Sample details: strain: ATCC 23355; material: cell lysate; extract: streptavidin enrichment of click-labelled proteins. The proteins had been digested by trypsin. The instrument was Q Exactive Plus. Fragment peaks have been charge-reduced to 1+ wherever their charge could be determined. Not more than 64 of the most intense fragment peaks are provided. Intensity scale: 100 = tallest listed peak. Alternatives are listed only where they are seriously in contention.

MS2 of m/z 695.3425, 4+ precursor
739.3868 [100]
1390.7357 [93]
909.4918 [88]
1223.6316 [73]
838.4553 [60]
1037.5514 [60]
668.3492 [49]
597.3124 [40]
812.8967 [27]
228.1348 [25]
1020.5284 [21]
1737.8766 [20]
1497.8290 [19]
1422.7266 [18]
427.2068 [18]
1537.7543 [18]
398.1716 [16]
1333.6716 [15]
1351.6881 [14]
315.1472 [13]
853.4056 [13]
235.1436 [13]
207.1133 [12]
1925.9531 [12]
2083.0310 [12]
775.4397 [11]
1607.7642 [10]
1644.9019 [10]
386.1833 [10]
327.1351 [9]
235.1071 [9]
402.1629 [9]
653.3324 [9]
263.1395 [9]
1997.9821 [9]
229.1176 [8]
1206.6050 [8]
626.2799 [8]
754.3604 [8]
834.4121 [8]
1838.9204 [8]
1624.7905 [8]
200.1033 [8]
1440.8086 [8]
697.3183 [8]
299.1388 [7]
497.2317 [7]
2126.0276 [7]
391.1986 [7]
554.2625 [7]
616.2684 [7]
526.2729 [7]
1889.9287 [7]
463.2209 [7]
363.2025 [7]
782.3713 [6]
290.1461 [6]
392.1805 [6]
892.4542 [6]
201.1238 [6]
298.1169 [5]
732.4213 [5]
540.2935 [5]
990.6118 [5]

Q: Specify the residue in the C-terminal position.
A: Arginine, i.e. R.

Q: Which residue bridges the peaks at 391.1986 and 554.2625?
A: gap=163.0639; residue=tyrosine (Y); residue mass=163.0633

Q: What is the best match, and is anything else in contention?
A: {"GVAYYVEASTLSDAQWQAVAAGLHDR": 0.99}

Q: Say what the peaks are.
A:
mz,ion
739.39,y7
909.49,y9
1223.63,y11
838.46,y8
1037.55,y10
668.35,y6
597.31,y5
812.90,y15^2
228.13,b3
1020.53,y10-NH3
1737.88,y16
1422.73,y13
427.21,y3
1537.75,y14
398.17,AYY internal
1333.67,y12-H2O
1351.69,y12
315.15,QW internal
853.41,b8
235.14,YV-CO internal
207.11,AY-CO internal
1925.95,y18
1607.76,y15-NH3
386.18,AQW internal
327.14,YY internal
235.11,AY internal
402.16,SDAQ internal
653.33,b6
263.14,YV internal
229.12,VE internal
1206.61,y11-NH3
1838.92,y17
1624.79,y15
200.10,AQ internal
299.14,YY-CO internal
2126.03,y20
391.20,b4
554.26,b5
463.22,YVEA internal
363.20,a4
782.37,b7
290.15,y2
392.18,YVE internal
201.12,LS internal
540.29,y4

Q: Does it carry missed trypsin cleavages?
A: Missed cleavages: none.